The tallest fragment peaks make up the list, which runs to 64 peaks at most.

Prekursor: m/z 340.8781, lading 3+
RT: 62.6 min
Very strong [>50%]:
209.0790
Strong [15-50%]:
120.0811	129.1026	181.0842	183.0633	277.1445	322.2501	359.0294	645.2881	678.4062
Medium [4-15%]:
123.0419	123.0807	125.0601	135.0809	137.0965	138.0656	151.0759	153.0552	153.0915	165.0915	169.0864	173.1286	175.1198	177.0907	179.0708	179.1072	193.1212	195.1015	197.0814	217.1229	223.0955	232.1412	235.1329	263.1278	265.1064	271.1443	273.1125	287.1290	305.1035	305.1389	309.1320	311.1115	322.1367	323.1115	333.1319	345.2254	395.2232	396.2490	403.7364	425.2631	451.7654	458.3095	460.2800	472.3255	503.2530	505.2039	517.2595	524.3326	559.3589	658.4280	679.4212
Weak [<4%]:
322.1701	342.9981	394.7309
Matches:
#1 FSKVTLIGR (strong)
Formula: C47H81N13O12
Calculated mass: 1019.6128 Da
Error: -0.3 ppm
Bonds covered: 6 of 8
Order taken from the database: F1-K3
Assigned peaks: y1 (175.1198) | y2 (232.1412) | y3 (345.2254) | y4 (458.3095) | y5 (559.3589) | y6 (658.4280) | Imm-F (120.0811)

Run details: The sample was prepared from Homo sapiens. Sample details: material: lung tumor tissue; clinical group: non-small cell lung carcinoma; extract: MHC class I immunoprecipitation (W6/32), eluted peptides. No protease digestion was performed before the peptides were measured. Which instrument? orbitrap.